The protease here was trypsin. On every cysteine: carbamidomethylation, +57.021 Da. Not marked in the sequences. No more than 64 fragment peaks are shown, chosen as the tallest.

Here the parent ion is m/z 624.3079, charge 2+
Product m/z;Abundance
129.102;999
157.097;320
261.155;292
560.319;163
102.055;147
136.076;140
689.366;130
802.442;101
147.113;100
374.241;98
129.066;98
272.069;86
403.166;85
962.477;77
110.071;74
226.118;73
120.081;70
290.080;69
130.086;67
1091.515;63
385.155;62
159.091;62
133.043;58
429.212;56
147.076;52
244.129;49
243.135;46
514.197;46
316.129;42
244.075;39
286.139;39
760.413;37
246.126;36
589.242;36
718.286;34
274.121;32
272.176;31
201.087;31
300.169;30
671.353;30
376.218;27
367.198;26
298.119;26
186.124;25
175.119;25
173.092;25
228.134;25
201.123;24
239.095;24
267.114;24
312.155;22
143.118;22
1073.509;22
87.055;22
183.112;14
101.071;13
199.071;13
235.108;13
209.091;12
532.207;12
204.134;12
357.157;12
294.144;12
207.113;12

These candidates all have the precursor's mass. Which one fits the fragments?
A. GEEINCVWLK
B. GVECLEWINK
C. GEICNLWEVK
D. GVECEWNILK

Answer: B
In terms of matched b and y ions, the counts are 1 for A, 10 for B, 1 for C and 6 for D.

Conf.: 0.99
Labelled peaks:
imm(N) 87.055
imm(E) 102.055
a2 129.102
y1-NH3 130.086
imm(C(cam)) 133.043
y1 147.113
b2 157.097
imm(W) 159.091
int(IN) 228.134
int(LE) 243.135
y2-NH3 244.129
int(CL-CO) 246.126
y2 261.155
int(EC-H2O) 272.069
int(WI-CO) 272.176
int(CL) 274.121
b3 286.139
int(EC) 290.080
int(EW-H2O) 298.119
int(WI) 300.169
int(EW) 316.129
y3 374.241
int(ECL-H2O) 385.155
int(ECL) 403.166
int(LEW) 429.212
int(ECLE) 532.207
y4 560.319
int(CLEW) 589.242
y5-H2O 671.353
y5 689.366
y6 802.442
y7 962.477
y8-H2O 1073.509
y8 1091.515